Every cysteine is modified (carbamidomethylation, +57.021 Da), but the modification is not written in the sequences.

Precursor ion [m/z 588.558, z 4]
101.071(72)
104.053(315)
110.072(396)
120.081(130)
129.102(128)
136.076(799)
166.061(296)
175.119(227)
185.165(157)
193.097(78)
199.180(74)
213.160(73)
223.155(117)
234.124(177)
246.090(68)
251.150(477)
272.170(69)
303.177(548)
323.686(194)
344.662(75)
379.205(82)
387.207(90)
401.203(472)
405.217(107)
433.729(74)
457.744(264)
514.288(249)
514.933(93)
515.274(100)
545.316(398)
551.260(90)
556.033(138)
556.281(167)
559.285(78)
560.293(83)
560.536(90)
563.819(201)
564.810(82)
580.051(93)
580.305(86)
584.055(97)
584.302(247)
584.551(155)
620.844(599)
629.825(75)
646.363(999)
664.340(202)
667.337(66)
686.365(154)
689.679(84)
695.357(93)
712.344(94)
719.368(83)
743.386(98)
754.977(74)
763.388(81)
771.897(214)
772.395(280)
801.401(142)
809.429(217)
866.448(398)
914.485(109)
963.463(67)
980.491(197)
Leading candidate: IHQDGIHILVNMNGYTKGARN - 0.99
Mods: none
Theoretical neutral mass: 2350.1964 Da
Bonds covered: 14 of 20
From protein: UDP-N-acetylglucosamine--peptide N-acetylglucosaminyltransferase 110 kDa subunit (OGT, O15294)
Species: Homo sapiens
Observed mass: 2350.203 Da
Marked peaks: 101.071 Imm-Q; 104.053 Imm-M; 110.072 Imm-H; 136.076 Imm-Y; 185.165 internal LV-CO; 213.160 internal LV; 223.155 a2+; 246.090 internal NM; 251.150 b2+; 323.686 y6++; 379.205 b3+; 401.203 b7++; 405.217 y7++; 433.729 y8++; 457.744 b8++; 514.288 b9++; 514.933 b14+++; 545.316 y5+; 551.260 b5+; 563.819 b10++; 584.055 parent-H2O++++; 584.302 parent-NH3++++; 584.551 parent-NH3++++ isotope; 620.844 b11++; 646.363 y6+; 664.340 b6+; 686.365 b12++; 719.368 y13++; 743.386 b13++; 763.388 b14-NH3++; 771.897 b14++; 772.395 b14++ isotope; 801.401 b7+; 809.429 y7+; 866.448 y8+; 914.485 b8+; 963.463 y9-NH3+; 980.491 y9+

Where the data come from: The sample derives from Homo sapiens. Tryptic digests of Jurkat lysates; K-GG peptide immunoprecipitation with crosslinked antibody; offline basic reversed-phase fractionation (8 fractions) for SILAC samples; LC-MS/MS on Q Exactive. Conditions of this sample: extract: K-GG peptide immunoprecipitation; dose: 10 mg protein input. Fragmentation: HCD.